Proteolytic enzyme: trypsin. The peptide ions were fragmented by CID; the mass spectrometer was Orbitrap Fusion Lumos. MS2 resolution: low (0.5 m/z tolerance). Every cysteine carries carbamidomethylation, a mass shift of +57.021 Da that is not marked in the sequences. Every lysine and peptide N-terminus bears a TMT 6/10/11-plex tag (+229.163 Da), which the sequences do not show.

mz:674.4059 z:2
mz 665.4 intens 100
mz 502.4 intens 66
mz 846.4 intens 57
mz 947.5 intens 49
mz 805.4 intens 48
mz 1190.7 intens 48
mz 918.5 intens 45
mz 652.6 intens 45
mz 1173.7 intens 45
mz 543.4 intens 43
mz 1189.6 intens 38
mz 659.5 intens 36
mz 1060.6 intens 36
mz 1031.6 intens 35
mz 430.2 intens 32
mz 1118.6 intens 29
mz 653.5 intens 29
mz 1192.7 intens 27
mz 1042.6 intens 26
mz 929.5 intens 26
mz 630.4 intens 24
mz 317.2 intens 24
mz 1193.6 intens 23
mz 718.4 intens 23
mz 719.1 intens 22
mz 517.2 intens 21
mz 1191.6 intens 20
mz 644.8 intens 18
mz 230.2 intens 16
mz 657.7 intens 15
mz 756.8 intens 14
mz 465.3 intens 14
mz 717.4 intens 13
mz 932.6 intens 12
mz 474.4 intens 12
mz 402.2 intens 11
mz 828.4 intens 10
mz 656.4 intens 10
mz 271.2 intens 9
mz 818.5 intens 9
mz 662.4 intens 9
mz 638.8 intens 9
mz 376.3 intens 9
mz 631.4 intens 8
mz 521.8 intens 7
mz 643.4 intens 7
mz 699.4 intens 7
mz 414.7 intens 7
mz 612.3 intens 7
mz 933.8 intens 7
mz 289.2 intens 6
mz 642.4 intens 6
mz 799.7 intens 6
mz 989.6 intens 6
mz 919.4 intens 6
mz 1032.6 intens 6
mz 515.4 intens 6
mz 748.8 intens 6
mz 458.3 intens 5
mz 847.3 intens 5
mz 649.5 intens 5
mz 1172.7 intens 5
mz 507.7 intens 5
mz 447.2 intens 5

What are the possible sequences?
1) SLLSSETILR [99%]

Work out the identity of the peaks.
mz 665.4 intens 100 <precursor-H2O 2+>
mz 502.4 intens 66 <y4>
mz 846.4 intens 57 <b6>
mz 947.5 intens 49 <b7>
mz 805.4 intens 48 <y7>
mz 1190.7 intens 48 <n/a>
mz 918.5 intens 45 <y8>
mz 652.6 intens 45 <n/a>
mz 1173.7 intens 45 <b9>
mz 543.4 intens 43 <b3>
mz 1189.6 intens 38 <n/a>
mz 659.5 intens 36 <n/a>
mz 1060.6 intens 36 <b8>
mz 1031.6 intens 35 <y9>
mz 430.2 intens 32 <b2>
mz 1118.6 intens 29 <n/a>
mz 653.5 intens 29 <n/a>
mz 1192.7 intens 27 <n/a>
mz 1042.6 intens 26 <b8-H2O>
mz 929.5 intens 26 <b7-H2O>
mz 630.4 intens 24 <b4>
mz 317.2 intens 24 <b1>
mz 1193.6 intens 23 <n/a>
mz 718.4 intens 23 <y6>
mz 719.1 intens 22 <n/a>
mz 517.2 intens 21 <n/a>
mz 1191.6 intens 20 <n/a>
mz 644.8 intens 18 <n/a>
mz 230.2 intens 16 <n/a>
mz 657.7 intens 15 <n/a>
mz 756.8 intens 14 <n/a>
mz 465.3 intens 14 <n/a>
mz 717.4 intens 13 <b5>
mz 932.6 intens 12 <n/a>
mz 474.4 intens 12 <n/a>
mz 402.2 intens 11 <a2>
mz 828.4 intens 10 <b6-H2O>
mz 656.4 intens 10 <n/a>
mz 271.2 intens 9 <y2-NH3>
mz 818.5 intens 9 <a6>
mz 662.4 intens 9 <n/a>
mz 638.8 intens 9 <n/a>
mz 376.3 intens 9 <n/a>
mz 631.4 intens 8 <y5>
mz 521.8 intens 7 <n/a>
mz 643.4 intens 7 <n/a>
mz 699.4 intens 7 <b5-H2O>
mz 414.7 intens 7 <n/a>
mz 612.3 intens 7 <b4-H2O>
mz 933.8 intens 7 <n/a>
mz 289.2 intens 6 <a1>
mz 642.4 intens 6 <n/a>
mz 799.7 intens 6 <n/a>
mz 989.6 intens 6 <n/a>
mz 919.4 intens 6 <y8 13C>
mz 1032.6 intens 6 <n/a>
mz 515.4 intens 6 <a3>
mz 748.8 intens 6 <n/a>
mz 458.3 intens 5 <n/a>
mz 847.3 intens 5 <b6 13C>
mz 649.5 intens 5 <n/a>
mz 1172.7 intens 5 <n/a>
mz 507.7 intens 5 <n/a>
mz 447.2 intens 5 <n/a>

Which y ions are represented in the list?
y4, y5, y6, y7, y8 and y9.